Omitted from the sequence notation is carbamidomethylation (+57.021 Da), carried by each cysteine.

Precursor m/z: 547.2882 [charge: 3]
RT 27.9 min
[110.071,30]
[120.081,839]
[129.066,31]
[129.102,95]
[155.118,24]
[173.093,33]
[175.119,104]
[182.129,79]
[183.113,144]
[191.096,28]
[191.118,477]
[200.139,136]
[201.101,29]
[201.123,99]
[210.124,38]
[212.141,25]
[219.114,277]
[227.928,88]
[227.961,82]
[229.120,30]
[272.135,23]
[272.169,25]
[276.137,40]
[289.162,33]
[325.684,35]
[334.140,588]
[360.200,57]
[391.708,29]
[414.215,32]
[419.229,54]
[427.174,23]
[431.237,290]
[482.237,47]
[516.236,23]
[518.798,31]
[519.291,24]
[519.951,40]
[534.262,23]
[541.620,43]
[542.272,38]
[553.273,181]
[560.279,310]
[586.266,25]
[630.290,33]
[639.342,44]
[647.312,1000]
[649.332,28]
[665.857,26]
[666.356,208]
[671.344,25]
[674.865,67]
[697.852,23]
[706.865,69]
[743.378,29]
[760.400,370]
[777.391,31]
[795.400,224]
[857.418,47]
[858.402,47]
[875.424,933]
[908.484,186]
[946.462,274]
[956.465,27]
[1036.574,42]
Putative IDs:
1) QVAGTM(diox)KLELAQYR, 40%
Measured neutral mass: 1638.843 Da
Matched peaks: y1 = 175.119, a2 = 200.139, b2-18 = 210.124, y5^2+ = 325.684, y11^2+ = 671.344, y12-18^2+ = 697.852, y12^2+ = 706.865

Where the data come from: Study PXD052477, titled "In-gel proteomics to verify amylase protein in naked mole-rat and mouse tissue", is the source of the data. Species in the dataset: Mus musculus and Heterocephalus glaber. Experimental condition: extract: in-gel tryptic digest. The protein sample was treated with trypsin for digestion. MS/MS on Orbitrap Exploris 480, fragmentation by HCD.